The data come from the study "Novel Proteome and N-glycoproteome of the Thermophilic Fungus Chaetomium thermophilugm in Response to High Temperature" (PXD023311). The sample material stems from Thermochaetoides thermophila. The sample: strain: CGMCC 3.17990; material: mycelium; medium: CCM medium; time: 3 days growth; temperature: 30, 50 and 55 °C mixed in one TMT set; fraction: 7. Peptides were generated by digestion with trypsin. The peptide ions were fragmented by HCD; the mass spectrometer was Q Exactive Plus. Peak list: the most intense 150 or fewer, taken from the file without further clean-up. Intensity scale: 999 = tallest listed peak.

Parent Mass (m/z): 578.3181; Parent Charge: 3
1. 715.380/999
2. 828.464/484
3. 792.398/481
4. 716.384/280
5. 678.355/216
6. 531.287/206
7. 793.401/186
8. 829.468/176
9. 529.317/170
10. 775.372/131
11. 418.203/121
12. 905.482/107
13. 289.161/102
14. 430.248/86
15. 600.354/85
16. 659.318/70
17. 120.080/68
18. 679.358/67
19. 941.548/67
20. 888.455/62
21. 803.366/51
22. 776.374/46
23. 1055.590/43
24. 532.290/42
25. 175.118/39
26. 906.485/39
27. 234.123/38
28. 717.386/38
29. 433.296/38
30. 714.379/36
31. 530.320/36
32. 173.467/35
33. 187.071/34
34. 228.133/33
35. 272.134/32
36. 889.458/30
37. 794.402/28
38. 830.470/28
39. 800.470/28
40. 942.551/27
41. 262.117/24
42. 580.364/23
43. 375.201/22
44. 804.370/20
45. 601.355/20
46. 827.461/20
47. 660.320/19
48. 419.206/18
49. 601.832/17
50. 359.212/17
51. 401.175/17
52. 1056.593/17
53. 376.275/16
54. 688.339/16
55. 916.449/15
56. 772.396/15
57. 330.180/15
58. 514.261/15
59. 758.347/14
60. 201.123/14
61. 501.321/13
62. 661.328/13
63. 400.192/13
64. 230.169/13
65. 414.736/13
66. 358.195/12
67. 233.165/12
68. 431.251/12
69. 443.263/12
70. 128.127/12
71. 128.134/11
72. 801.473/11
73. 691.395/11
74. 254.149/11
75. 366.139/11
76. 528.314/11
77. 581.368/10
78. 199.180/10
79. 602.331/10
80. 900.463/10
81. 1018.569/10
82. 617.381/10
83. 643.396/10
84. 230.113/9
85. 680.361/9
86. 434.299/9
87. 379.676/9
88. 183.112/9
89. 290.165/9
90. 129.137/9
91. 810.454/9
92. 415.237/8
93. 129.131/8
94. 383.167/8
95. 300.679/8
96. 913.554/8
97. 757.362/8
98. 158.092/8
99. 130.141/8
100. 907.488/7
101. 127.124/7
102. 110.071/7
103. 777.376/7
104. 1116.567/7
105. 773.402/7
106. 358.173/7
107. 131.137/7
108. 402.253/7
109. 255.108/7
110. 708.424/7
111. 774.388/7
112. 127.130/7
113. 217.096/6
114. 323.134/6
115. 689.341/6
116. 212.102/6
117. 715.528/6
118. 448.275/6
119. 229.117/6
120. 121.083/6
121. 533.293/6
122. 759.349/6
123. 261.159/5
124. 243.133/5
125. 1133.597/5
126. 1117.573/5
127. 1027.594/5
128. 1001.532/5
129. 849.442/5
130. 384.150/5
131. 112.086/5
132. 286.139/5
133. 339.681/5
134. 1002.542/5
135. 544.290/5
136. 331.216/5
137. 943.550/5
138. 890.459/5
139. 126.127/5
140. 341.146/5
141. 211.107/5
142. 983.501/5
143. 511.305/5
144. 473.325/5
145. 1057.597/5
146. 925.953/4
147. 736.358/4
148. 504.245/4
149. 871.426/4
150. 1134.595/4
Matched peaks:
| m/z | ion |
|---|---|
| 175.12 | y1 |
| 289.16 | y2 |
| 418.20 | y3 |
| 531.29 | y4 |
| 678.36 | y5 |
| 339.68 | y5^2 |
| 792.40 | y6 |
| 905.48 | y7 |
| 1018.57 | y8 |
| 1133.60 | y9 |
| 359.21 | b1 |
| 430.25 | b2 |
| 529.32 | b3 |
| 600.35 | b4 |
| 715.38 | b5 |
| 828.46 | b6 |
| 941.55 | b7 |
| 1055.59 | b8 |
| 158.09 | y1-NH3 |
| 272.13 | y2-NH3 |
| 400.19 | y3-H2O |
| 401.18 | y3-NH3 |
| 514.26 | y4-NH3 |
| 774.39 | y6-H2O |
| 775.37 | y6-NH3 |
| 888.46 | y7-NH3 |
| 1001.53 | y8-NH3 |
| 1116.57 | y9-NH3 |
| 511.31 | b3-H2O |
| 810.45 | b6-H2O |
| 331.22 | a1 |
| 402.25 | a2 |
| 501.32 | a3 |
| 800.47 | a6 |
| 913.55 | a7 |
| 1027.59 | a8 |
| 187.07 | AD internal |
| 201.12 | DL-CO internal |
| 228.13 | LN internal |
| 229.12 | DL internal |
| 233.17 | FL-CO internal |
| 234.12 | NF-CO internal |
| 243.13 | LE internal |
| 261.16 | FL internal |
| 262.12 | NF internal |
| 286.14 | VAD internal |
| 375.20 | LNF internal |
| 504.25 | NFLE internal |
| 112.09 | imm(R-NH3) |
| 120.08 | imm(F) |
| 230.17 | cleaved tag |
| 126.13 | tag reporter |
| 127.12 | tag reporter |
| 127.13 | tag reporter |
| 128.13 | tag reporter |
| 128.13 | tag reporter |
| 129.13 | tag reporter |
| 129.14 | tag reporter |
| 130.14 | tag reporter |
| 131.14 | tag reporter |
| 121.08 | imm(F) 13C |
| 290.17 | y2 13C |
| 419.21 | y3 13C |
| 431.25 | b2 13C |
| 530.32 | b3 13C |
| 532.29 | y4 13C |
| 533.29 | y4 13C2 |
| 601.36 | b4 13C |
| 679.36 | y5 13C |
| 680.36 | y5 13C2 |
| 716.38 | b5 13C |
| 717.39 | b5 13C2 |
| 776.37 | y6-NH3 13C |
| 777.38 | y6-NH3 13C2 |
| 793.40 | y6 13C |
| 794.40 | y6 13C2 |
| 801.47 | a6 13C |
| 829.47 | b6 13C |
| 830.47 | b6 13C2 |
| 889.46 | y7-NH3 13C |
| 890.46 | y7-NH3 13C2 |
| 906.49 | y7 13C |
| 907.49 | y7 13C2 |
| 942.55 | b7 13C |
| 943.55 | b7 13C2 |
| 1002.54 | y8-NH3 13C |
| 1056.59 | b8 13C |
| 1057.60 | b8 13C2 |
| 1117.57 | y9-NH3 13C |
| 1134.60 | y9 13C |
Top hit: (tmt)-EAVADLLNFLENR (prob. 99%)
Formula: C74[13C]4H126N19[15N]O24
Calculated monoisotopic mass: 1731.9358 Da
Mass error: -1.9 ppm
Share of listed intensity explained: 87%
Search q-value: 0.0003
Taxon: Chaetomium thermophilum